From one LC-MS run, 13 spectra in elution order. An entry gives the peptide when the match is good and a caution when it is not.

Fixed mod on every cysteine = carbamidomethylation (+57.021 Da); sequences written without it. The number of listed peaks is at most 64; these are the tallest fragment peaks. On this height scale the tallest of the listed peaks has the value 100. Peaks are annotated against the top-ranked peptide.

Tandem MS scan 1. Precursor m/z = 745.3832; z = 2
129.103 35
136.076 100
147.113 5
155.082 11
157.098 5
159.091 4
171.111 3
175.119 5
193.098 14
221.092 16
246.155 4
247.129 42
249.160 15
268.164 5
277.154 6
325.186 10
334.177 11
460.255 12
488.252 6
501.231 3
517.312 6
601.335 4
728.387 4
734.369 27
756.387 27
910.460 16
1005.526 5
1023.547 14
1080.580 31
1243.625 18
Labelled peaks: 247.129 y2 +LD; 734.369 y7; 157.098 b2 +VG; 756.387 b7; 910.460 b9 +PG; 1023.547 b10 +L; 1080.580 b11 +G; 1243.625 b12 +Y; 1005.526 b10-H2O; 129.103 a2; 155.082 int(PG); 171.111 int(GL); 193.098 int(GY-CO); 221.092 int(GY); 249.160 int(YL-CO); 268.164 int(PGL); 277.154 int(YL); 325.186 int(PGLG); 334.177 int(LGY); 488.252 int(PGLGY); 501.231 int(KEDQ); 601.335 int(PGLGYL); 136.076 Imm-Y
Suggested sequence: VGVKEDQPGLGYLD, probability 0.85
PTMs: none
Backbone bonds with an ion: 6 of 13
Measured neutral mass: 1488.752 Da

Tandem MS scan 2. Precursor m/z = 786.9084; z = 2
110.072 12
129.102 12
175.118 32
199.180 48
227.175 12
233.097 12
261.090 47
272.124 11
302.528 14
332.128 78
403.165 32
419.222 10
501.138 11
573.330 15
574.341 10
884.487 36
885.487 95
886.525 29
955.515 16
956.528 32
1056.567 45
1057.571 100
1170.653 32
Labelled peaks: 175.118 y1 +R; 573.330 y5; 884.487 y8 +PVD; 955.515 y9 +A; 1056.567 y10 +T; 261.090 b2 +ME; 332.128 b3 +A; 403.165 b4 +A; 233.097 a2; 272.124 int(EAA); 885.487 y8 iso1; 1057.571 y10 iso1
Suggested sequence: MEAAITAPVDGVIER at M+1, probability 0.99
PTMs: none
Backbone bonds with an ion: 8 of 14
Measured neutral mass: 1571.802 Da (M+1 peak)

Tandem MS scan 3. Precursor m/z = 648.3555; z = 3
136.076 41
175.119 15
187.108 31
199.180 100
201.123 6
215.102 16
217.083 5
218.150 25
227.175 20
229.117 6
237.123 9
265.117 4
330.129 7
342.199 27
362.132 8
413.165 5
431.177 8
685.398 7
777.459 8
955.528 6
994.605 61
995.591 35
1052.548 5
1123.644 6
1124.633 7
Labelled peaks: 218.150 y2 +AK; 685.398 y6; 994.605 y9 +PLV; 1123.644 y10 +E; 227.175 b2 +LI; 342.199 b3 +D; 201.123 y2-NH3; 199.180 a2; 187.108 int(DV-CO); 215.102 int(DV); 217.083 int(DT); 229.117 int(ID); 237.123 int(TY-CO); 265.117 int(TY); 330.129 int(DVD); 431.177 int(DVDT); 136.076 Imm-Y
Suggested sequence: LIDVDTYEPLVVRPN[Deamidated]AK, probability 0.85
PTMs: deamidation on N15
Backbone bonds with an ion: 6 of 16
Measured neutral mass: 1942.045 Da

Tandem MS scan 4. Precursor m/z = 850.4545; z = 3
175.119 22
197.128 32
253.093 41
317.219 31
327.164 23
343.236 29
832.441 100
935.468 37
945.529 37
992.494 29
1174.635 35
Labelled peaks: 317.219 y3 +GLK; 832.441 y8; 945.529 y9 +L; 1174.635 y11 +TQ; 253.093 b2 +DH; 935.468 b8; 992.494 b9 +G; 327.164 int(GPAT)
Suggested sequence: DHTRPNTLGPATLTQLGETLDGLK at M+1, probability 0.90
PTMs: none
Backbone bonds with an ion: 7 of 23
Measured neutral mass: 2548.342 Da (M+1 peak)

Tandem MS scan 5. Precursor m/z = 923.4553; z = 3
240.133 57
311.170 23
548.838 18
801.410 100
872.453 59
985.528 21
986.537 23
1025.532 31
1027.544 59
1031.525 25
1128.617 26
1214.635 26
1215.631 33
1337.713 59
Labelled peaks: 801.410 y7; 872.453 y8 +A; 985.528 y9 +L; 1214.635 y12 +SAA; 986.537 y9 iso1; 1215.631 y12 iso1
Suggested sequence: TFGTPHGSGGPGSGANAVSAALAPFMPGPR at M+2, probability 0.55
Measured neutral mass: 2767.344 Da (M+2 peak)

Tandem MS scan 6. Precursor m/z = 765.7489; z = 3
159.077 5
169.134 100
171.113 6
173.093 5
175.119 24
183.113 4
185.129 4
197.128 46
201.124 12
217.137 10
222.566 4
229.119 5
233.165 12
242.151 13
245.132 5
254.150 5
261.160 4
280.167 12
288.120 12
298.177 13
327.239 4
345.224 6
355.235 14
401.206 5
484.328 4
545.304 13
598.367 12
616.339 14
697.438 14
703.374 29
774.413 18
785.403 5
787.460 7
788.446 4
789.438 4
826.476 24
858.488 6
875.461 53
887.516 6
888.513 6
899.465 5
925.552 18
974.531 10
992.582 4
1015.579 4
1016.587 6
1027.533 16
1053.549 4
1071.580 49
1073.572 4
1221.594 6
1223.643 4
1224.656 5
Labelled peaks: 175.119 y1 +R; 345.224 y3 +VA; 545.304 y5 +AE; 616.339 y6 +A; 703.374 y7 +S; 774.413 y8 +A; 875.461 y9 +T; 974.531 y10 +V; 1071.580 y11 +P; 171.113 b2 +LG; 242.151 b3 +A; 355.235 b4 +I; 785.403 b8; 1027.533 b10 +LE; 1223.643 b12 +PV; 327.239 a4; 159.077 int(AS); 169.134 int(PV-CO); 173.093 int(TA); 183.113 int(SL-H2O); 185.129 int(AI); 197.128 int(PV); 201.124 int(SL); 229.119 int(LD); 280.167 int(PVT-H2O); 298.177 int(PVT); 1224.656 b12 iso1
Suggested sequence: LGAILDDSLEPVPVTASAAEVAR at M+1, probability 0.99
PTMs: none
Backbone bonds with an ion: 14 of 22
Measured neutral mass: 2294.225 Da (M+1 peak)

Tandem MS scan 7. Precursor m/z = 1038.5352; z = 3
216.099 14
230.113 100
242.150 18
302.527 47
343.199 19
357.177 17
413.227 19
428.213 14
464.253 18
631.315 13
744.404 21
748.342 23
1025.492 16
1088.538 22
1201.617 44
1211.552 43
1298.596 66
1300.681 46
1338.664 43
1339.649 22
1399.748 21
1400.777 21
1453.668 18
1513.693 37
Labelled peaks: 464.253 y4; 1025.492 y9; 1211.552 y11 +GE; 1298.596 y12 +S; 1513.693 y14 +SQ; 631.315 b5; 744.404 b6 +I; 1088.538 b10; 1201.617 b11 +L; 1300.681 b12 +V; 1399.748 b13 +V; 748.342 y14-H2O^2; 428.213 b8-NH3^2; 216.099 int(SQ); 242.150 int(IGA); 357.177 int(IGAD)
Suggested sequence: YRDPVIGADTLVVSISQSGETMDTLM[Oxidation]AVK at M+1, probability 0.85
PTMs: oxidation on M26
Backbone bonds with an ion: 11 of 28
Measured neutral mass: 3112.584 Da (M+1 peak)

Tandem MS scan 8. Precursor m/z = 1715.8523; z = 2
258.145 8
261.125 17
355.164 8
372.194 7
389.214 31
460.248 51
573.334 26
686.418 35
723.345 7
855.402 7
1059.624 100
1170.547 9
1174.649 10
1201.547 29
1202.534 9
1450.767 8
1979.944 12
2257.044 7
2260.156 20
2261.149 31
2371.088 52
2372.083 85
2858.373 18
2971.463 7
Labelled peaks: 389.214 y3 +NQK; 460.248 y4 +A; 573.334 y5 +I; 686.418 y6 +L; 1059.624 y9 +PYI; 1174.649 y10 +D; 1450.767 y12 +FE; 2261.149 y19; 855.402 b7; 1170.547 b10 +VTD; 2257.044 b19; 2372.083 b20 +D; 2858.373 b24; 2971.463 b25 +I; 258.145 y2-NH3; 372.194 y3-NH3; 261.125 int(PY)
Suggested sequence: GYINPYFVTDPERQ[Deamidated]EAVFEDPYILIANQK, probability 0.35 / GYLNPYFVTDPERQ[Deamidated]EAVFEDPYILIANQK, probability 0.35 / GYINPYFVTDPERQEAVFEDPYILIANQK at M+1, probability 0.10
Measured neutral mass: 3429.690 Da

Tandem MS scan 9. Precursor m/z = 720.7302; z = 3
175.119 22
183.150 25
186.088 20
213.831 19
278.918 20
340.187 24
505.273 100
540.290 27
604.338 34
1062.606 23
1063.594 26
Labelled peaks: 175.119 y1 +R; 505.273 y5; 604.338 y6 +V; 186.088 b3 +GAG; 340.187 int(PLE)
Suggested sequence: GAGATSIPLELSPFTLVGATTR at M+1, probability 0.60
Measured neutral mass: 2159.169 Da (M+1 peak)

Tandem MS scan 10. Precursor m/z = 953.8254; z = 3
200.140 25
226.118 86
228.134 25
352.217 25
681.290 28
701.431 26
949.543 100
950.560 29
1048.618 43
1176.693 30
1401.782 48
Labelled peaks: 701.431 y6; 949.543 y8 +TF; 1048.618 y9 +V; 1176.693 y10 +Q; 1401.782 y12 +PQ; 228.134 b2 +NL; 200.140 a2; 226.118 int(PQ)
Suggested sequence: NLLDEM[Oxidation]LGDPELTPQQVTFLQATIR at M+1, probability 0.90
PTMs: oxidation on M6
Backbone bonds with an ion: 6 of 24
Measured neutral mass: 2858.454 Da (M+1 peak)

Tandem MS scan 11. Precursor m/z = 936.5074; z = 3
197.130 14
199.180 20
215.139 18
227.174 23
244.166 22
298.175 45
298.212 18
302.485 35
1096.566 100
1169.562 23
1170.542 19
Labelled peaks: 244.166 y2 +PK; 1096.566 y10; 227.174 b2 +LL; 298.212 b3 +A; 1169.562 b11; 199.180 a2; 197.130 int(VP); 215.139 int(LT); 298.175 int(IPS)
Suggested sequence: LLAEAGQEDLELTLTIPSFYGTTVPK at M+1, probability 0.60
Measured neutral mass: 2806.500 Da (M+1 peak)

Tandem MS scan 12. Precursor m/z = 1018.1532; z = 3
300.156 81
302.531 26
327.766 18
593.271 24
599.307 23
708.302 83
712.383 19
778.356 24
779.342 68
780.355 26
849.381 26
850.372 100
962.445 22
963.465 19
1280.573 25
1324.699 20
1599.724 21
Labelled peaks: no ion series assigned
Suggested sequence: no reliable match
Measured neutral mass: 3051.438 Da

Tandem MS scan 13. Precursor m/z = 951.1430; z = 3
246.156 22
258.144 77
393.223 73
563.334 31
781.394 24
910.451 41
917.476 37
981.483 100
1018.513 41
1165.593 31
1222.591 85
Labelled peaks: 246.156 y2 +AR; 393.223 y3 +F; 563.334 y5 +GI; 781.394 y7 +AM[Oxidation]; 910.451 y8 +E; 981.483 y9 +A; 1165.593 y11 +AI
Suggested sequence: AAGFVTYGTGLENPSFAAIAEAM[Oxidation]GIFAR at M+3, probability 0.85
PTMs: oxidation on M23
Backbone bonds with an ion: 7 of 27
Measured neutral mass: 2850.407 Da (M+3 peak)

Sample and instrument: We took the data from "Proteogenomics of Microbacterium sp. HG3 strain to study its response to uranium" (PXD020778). In terms of species, the sample is from Microbacterium sp. Recorded for this sample: strain: HG3. Protease: trypsin. The instrument in this experiment was Q Exactive HF.